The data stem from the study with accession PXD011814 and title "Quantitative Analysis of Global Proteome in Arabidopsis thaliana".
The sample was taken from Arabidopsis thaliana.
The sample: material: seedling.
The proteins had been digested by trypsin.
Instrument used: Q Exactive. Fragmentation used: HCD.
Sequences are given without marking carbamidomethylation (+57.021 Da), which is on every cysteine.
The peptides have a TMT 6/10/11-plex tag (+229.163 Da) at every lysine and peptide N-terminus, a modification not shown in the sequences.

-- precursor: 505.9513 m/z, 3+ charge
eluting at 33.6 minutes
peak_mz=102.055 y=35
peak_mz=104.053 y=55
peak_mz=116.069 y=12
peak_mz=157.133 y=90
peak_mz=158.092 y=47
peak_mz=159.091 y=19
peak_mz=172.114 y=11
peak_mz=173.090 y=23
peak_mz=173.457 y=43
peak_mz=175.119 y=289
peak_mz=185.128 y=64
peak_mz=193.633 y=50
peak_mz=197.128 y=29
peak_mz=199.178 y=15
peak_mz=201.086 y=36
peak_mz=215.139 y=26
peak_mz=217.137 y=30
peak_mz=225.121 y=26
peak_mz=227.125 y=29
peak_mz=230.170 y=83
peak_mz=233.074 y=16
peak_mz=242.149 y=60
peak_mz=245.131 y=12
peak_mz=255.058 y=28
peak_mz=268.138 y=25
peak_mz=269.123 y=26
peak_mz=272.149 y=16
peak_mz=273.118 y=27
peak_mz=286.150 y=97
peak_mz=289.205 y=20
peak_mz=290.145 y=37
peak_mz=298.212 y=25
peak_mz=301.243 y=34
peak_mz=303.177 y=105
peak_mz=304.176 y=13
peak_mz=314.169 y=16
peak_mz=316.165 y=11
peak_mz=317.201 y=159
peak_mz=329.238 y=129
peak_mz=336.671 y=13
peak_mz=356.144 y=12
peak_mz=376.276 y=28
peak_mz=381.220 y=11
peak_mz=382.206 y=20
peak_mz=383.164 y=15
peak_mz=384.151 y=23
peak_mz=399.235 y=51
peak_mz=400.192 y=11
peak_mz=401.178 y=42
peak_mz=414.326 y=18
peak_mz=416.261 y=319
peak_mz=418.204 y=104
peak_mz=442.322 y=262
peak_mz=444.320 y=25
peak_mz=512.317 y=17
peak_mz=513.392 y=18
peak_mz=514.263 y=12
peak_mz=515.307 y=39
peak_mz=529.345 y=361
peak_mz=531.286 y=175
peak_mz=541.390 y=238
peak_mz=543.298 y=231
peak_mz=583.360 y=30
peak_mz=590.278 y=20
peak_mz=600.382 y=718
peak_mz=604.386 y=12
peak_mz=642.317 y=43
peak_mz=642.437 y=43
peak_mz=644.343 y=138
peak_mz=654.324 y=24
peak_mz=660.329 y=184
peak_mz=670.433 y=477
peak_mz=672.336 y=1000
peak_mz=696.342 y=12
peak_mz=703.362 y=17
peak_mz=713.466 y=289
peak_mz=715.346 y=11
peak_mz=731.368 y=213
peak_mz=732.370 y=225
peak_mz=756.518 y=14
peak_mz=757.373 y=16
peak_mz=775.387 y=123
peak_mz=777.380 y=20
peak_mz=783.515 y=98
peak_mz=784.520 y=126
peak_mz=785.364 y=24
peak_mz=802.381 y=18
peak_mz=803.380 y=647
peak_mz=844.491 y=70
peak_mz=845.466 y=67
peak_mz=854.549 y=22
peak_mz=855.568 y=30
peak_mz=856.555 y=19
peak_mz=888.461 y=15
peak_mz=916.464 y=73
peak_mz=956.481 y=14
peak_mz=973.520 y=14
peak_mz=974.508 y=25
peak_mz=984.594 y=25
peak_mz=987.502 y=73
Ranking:
- SPEEMLAILQR - confident
Elemental formula: C63[13C]4H115N16[15N]O20S
Precursor error: -0.6 ppm
Share of listed intensity explained: 60%
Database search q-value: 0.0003
Observed mass: 1514.832 Da
Order not shown by the fragments: P2-E3
Interpreted peaks:
mz,ion
102.055,E immonium
104.053,M immonium
157.133,internal LA-CO
158.092,y1-NH3
175.119,y1
185.128,internal LA
217.137,internal ML-CO
230.170,whole tag
242.149,internal LQ
245.131,internal ML
286.150,y2-NH3
289.205,a1
298.212,internal LAI
303.177,y2
317.201,b1
356.144,internal PEE
399.235,y3-NH3
416.261,y3
512.317,y4-NH3
515.307,a3
529.345,y4
543.298,b3
583.360,y5-NH3
600.382,y5
644.343,a4
654.324,b4-H2O
672.336,b4
713.466,y6
775.387,a5
785.364,b5-H2O
803.380,b5
916.464,b6
987.502,b7
Looks chimeric with: VLVELAELQDR [z=3] - y2 290.145, y3 418.204, b2 442.322, y4 531.286, b3 541.390, y5 660.329, b4 670.433, y6 731.368, b5 783.515, b6 854.549